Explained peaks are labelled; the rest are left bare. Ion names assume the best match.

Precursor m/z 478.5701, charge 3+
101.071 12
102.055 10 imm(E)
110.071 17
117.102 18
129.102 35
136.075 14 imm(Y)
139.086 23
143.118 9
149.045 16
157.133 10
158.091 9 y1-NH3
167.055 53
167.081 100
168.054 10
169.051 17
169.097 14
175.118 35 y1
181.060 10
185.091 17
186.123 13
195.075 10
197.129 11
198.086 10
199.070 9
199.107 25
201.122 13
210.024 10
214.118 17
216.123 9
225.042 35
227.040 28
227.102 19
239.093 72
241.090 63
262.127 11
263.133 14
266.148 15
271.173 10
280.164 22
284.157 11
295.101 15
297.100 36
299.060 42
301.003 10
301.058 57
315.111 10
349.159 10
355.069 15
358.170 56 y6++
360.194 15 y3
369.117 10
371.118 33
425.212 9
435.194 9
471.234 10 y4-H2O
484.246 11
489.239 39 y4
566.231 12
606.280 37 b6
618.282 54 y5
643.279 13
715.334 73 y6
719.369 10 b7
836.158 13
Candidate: KEYAGGLPEENAR
Chance of being right: 0.99
Modifications: none | Molecular formula: C61H96N18O22 | Calculated mass: 1432.6947 Da | Precursor mass error: -4.3 ppm | Backbone bonds with an ion: 6 of 12 | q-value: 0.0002 | Neutral mass: 1432.688 Da

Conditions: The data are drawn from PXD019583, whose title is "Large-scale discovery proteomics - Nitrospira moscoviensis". Organism(s): Nitrospira moscoviensis. The sample was digested using trypsin. Note that the instrument was Q Exactive.